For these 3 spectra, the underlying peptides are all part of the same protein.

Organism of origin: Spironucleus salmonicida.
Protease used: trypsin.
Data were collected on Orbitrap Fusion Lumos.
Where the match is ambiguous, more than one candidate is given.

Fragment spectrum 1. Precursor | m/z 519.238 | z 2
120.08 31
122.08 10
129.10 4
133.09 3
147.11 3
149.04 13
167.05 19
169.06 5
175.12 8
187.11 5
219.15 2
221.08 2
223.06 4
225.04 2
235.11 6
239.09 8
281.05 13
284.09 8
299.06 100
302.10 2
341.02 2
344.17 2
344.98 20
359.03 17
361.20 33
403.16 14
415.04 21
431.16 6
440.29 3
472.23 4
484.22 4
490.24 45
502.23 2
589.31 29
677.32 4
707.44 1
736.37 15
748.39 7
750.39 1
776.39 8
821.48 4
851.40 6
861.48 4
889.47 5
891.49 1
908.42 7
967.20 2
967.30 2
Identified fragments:
- 175.12: y1 +R
- 361.20: y2 +W
- 490.24: y3 +E
- 589.31: y4 +V
- 736.37: y5 +F
- 851.40: y6 +D
- 908.42: y7 +G
- 302.10: b3 +EGD
- 344.17: y2-NH3
- 472.23: y3-H2O
- 169.06: b2-H2O
- 284.09: b3-H2O
- 431.16: b4-H2O
- 120.08: imm F
Best match: EGDFVEWR
Reliability: firm, 99%

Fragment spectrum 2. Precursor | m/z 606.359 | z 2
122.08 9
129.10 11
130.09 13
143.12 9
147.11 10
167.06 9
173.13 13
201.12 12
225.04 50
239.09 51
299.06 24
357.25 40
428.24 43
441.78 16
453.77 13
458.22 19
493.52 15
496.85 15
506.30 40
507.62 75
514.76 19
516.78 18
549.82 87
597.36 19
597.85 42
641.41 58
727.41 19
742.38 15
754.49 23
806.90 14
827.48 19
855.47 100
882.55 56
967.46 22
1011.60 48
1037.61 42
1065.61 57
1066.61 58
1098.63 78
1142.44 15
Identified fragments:
- 147.11: y1 +K
- 357.25: y3 +PL
- 641.41: y5 +RQ
- 754.49: y6 +I
- 882.55: y7 +Q
- 441.78: y7(2+)
- 1011.60: y8 +E
- 506.30: y8(2+)
- 1098.63: y9 +S
- 549.82: y9(2+)
- 201.12: b2 +IS
- 458.22: b4 +EQ
- 727.41: b6 +IR
- 855.47: b7 +Q
- 428.24: b7(2+)
- 1065.61: b9 +PL
- 129.10: y1-H2O
- 130.09: y1-NH3
- 173.13: a2
- 827.48: a7
- 1037.61: a9
- 597.36: precursor-H2O(2+)
- 597.85: precursor-NH3(2+)
- 1066.61: b9 13C
Best match: ISEQIRQPLK
Reliability: firm, 99%

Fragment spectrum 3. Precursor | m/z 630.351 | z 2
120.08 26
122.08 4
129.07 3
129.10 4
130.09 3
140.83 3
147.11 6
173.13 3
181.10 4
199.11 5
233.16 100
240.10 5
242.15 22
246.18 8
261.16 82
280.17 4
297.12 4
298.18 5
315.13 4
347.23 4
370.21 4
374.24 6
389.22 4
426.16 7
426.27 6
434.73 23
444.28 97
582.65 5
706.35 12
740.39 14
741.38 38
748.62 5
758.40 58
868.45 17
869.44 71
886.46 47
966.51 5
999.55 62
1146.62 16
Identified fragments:
- 147.11: y1 +K
- 246.18: y2 +V
- 347.23: y3 +T
- 444.28: y4 +P
- 758.40: y7 +QGE
- 886.46: y8 +Q
- 999.55: y9 +I
- 1146.62: y10 +F
- 261.16: b2 +LF
- 374.24: b3 +I
- 129.10: y1-H2O
- 130.09: y1-NH3
- 426.27: y4-H2O
- 740.39: y7-H2O
- 741.38: y7-NH3
- 868.45: y8-H2O
- 869.44: y8-NH3
- 434.73: y8-H2O(2+)
- 233.16: a2
- 181.10: PT-H2O internal
- 199.11: PT internal
- 242.15: IQ internal
- 280.17: PTV-H2O internal
- 297.12: QGE-H2O internal
- 298.18: PTV internal
- 315.13: QGE internal
- 370.21: IQQ internal
- 389.22: FIQ internal
- 120.08: imm F
Best match: LFIQQGEPTVK
Reliability: firm, 99%

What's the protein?
Adaptor complexes medium subunit family protein (SS50377_15602, V6LJ48).

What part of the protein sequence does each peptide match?
LFIQQGEPTVK (132-142), ISEQIRQPLK (286-295), EGDFVEWR (351-358).

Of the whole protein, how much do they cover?
Sequence coverage: 29/441 residues, 7%.